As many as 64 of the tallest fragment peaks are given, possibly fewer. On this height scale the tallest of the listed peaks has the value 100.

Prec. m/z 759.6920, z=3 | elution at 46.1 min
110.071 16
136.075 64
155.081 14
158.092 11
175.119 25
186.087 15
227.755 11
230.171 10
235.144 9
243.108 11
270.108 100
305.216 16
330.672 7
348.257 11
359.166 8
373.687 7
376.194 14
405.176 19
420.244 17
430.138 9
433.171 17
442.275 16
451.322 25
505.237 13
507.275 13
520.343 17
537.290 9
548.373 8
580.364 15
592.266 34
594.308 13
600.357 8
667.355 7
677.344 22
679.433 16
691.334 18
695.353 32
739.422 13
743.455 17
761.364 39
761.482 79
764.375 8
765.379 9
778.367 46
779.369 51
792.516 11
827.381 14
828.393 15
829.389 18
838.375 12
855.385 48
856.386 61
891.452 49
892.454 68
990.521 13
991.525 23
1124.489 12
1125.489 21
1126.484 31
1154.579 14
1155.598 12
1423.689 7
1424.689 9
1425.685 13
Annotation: 175.119 [y1]; 376.194 [y3]; 505.237 [y4]; 592.266 [y5]; 691.334 [y6]; 778.367 [y7]; 891.452 [y8]; 990.521 [y9]; 420.244 [b1]; 507.275 [b2]; 594.308 [b3]; 695.353 [b4]; 855.385 [b5]; 1124.489 [b8]; 158.092 [y1-NH3]; 359.166 [y3-NH3]; 677.344 [b4-H2O]; 667.355 [a4]; 270.108 [PGD internal]; 430.138 [C(cam)PGD internal]; 433.171 [PGDY internal]; 136.075 [immonium Y]; 305.216 [whole tag]
Putative peptide: (tmtpro)-DSSTC(cam)PGDYVLSVSENSR, 0.99
Formula: C87[13C]7H150N24[15N]2O37S | Monoisotopic mass: 2276.0551 Da | Bond coverage: 14 of 17 | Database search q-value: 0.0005 | From protein: Crk-like protein (CRKL, P46109) | Position in protein: 40-57 | Order not shown by the fragments: P6-D8, N16-S17

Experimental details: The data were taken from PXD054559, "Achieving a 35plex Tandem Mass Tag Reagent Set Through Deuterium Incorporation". Taxonomy: Homo sapiens. Experimental condition: material: cells. The peptides result from digestion with trypsin. Precursor fragmentation: HCD.